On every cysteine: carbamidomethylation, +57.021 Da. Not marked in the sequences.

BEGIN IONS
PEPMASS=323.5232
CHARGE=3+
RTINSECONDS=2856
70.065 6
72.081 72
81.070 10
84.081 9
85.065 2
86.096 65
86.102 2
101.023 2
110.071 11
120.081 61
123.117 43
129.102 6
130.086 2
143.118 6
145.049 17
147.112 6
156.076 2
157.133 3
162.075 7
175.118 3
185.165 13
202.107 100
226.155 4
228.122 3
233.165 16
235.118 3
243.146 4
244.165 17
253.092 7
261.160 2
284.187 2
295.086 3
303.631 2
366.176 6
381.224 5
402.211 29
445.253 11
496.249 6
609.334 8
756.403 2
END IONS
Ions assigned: immonium V 72.081, immonium L/I 86.096, immonium F 120.081, y2 244.165, int. LF-CO 233.165, a2 185.165, immonium H 110.071, immonium K-NH3 84.081, y5 609.334, int. DH 253.092, immonium P 70.065, y1-H2O 129.102, int. LDH 366.176, y4 496.249, y1 147.112, y3 381.224, y2-H2O 226.155, int. HP 235.118, y6 756.403, y1-NH3 130.086, int. LF 261.160
Best hit: VLFLDHPK (confident, 99%)
Mods: none | Calculated mass: 967.5491 Da | Backbone bonds with an ion: 6 of 7 | Taxon: Homo sapiens | Stretches of unproven order: V1-L2

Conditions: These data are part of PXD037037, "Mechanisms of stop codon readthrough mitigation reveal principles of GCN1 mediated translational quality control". Species listed for the study: Caenorhabditis elegans and Homo sapiens. enzyme=trypsin. Instrument and fragmentation method: Q Exactive HF, HCD.